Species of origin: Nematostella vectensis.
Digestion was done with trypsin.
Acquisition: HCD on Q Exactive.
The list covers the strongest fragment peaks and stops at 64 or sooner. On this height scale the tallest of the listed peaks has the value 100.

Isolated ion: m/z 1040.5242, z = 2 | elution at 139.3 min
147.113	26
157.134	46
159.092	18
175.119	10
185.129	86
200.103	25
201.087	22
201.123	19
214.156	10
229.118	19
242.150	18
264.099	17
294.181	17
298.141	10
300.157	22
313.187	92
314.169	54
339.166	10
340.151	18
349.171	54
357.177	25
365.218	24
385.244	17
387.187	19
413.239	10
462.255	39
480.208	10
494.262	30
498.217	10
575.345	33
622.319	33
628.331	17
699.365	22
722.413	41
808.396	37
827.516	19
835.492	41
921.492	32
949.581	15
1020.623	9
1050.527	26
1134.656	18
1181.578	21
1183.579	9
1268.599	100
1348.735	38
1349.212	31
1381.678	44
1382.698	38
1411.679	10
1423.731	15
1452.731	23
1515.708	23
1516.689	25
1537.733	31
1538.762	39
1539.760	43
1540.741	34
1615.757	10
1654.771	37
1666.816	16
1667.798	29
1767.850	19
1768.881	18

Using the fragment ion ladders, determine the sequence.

The neutral mass calculated from the precursor m/z 1040.5242 and charge 2+ is 2079.034 Da.

y series read C-terminus first; origin at water plus a proton (19.018):
y1 147.113: +128.095 = K
y2 294.181: +147.068 = F
y3 365.218: +71.037 = A
y4 494.262: +129.044 = E
y5 622.319: +128.057 = Q
y6 808.396: +186.077 = W
y7 921.492: +113.096 = L/I
y8 1050.527: +129.035 = E
y9 1181.578: +131.051 = M
y10 1268.599: +87.021 = S
y11 1381.678: +113.079 = L/I
y12 1452.731: +71.053 = A
y13 1539.760: +87.029 = S
y14 1654.771: +115.011 = D
y15 1767.850: +113.079 = L/I
The whole peptide (MH+) lies 312.19 above the last y ion, matching maybe R + R

Beginning at a proton (1.007), read the b ions from the N-terminus:
b2 185.129: +184.122 = a mass that would fit A + L/I
b3 313.187: +128.058 = Q
b ion 628.331: +315.144 = a gap that this step does not resolve
b ion 699.365: +71.034 = A

From these steps alone: <gap 184.122>QLDSALSMELWQEAFK. L is written for L/I.

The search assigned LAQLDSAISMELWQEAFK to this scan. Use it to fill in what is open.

LA weighs 184.121, for the gap of 184.122.
Calculated mass 2079.035 Da; observed 2079.034 Da.

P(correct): 0.99
Annotated peaks: y1+ at 147.113, y2+ at 294.181, y3+ at 365.218, y4+ at 494.262, y5+ at 622.319, y6+ at 808.396, y7+ at 921.492, y8+ at 1050.527, y9+ at 1181.578, y10+ at 1268.599, y11+ at 1381.678, y12+ at 1452.731, y13+ at 1539.760, y14+ at 1654.771, y15+ at 1767.850, b2+ at 185.129, b3+ at 313.187, b6+ at 628.331, b7+ at 699.365, a2+ at 157.134, AQ internal at 200.103, EA internal at 201.087, IS internal at 201.123, QL-CO internal at 214.156, LD internal at 229.118, QL internal at 242.150, QLD internal at 357.177, LDSA internal at 387.187, immonium W at 159.092